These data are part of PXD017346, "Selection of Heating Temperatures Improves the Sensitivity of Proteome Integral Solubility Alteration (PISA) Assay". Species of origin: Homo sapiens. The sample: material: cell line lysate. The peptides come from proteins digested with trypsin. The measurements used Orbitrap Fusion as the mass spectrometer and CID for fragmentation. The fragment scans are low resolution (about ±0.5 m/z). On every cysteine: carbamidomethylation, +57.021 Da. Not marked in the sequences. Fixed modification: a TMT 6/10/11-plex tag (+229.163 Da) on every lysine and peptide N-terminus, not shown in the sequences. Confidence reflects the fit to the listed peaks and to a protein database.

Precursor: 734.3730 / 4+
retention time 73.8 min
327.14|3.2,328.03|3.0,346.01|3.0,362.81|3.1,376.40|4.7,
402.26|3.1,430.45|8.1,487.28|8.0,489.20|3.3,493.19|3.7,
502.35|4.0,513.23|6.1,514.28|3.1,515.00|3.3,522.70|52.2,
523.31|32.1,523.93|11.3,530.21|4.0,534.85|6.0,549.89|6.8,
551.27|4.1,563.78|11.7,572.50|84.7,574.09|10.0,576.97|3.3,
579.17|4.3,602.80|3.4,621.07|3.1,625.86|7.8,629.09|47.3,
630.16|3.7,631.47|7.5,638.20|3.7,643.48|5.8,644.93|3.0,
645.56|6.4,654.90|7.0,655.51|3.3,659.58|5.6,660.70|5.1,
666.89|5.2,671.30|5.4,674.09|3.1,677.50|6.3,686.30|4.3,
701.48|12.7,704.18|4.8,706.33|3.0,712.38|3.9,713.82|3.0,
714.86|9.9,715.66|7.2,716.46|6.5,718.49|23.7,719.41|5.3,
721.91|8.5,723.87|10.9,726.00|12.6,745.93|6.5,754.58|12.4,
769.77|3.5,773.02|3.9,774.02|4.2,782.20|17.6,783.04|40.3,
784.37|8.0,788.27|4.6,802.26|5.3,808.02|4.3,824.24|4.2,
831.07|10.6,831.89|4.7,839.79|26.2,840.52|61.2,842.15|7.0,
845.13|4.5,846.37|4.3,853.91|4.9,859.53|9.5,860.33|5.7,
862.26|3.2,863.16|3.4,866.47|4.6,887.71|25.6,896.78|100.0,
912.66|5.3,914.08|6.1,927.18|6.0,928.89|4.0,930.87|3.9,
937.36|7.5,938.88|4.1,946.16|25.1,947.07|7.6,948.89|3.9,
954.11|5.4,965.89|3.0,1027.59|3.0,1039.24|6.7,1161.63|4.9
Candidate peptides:
1) AEGSDVANAVLDGADCIMLSGET(-h2o)AK, 75%
2) AEGSDVANAVLDGADCIMLS(-h2o)GETAK, 5%
The doubt is over which residue is modified.
Observed mass: 2933.463 Da
Peak labels for the first candidate: y15²⁺ at 896.78 | b10²⁺ at 572.50 | b11²⁺ at 629.09 | y14²⁺ at 839.79 | y15-H2O²⁺ or b16²⁺ at 887.71 | y16²⁺ at 946.16 | y11²⁺ at 718.49 | y13²⁺ at 782.20 | y14-H2O²⁺ at 831.07 | b13²⁺ at 714.86 | b7 at 859.53 | b3 at 487.28 | b7 isotope at 860.33 | y4 at 659.58 | y1 at 376.40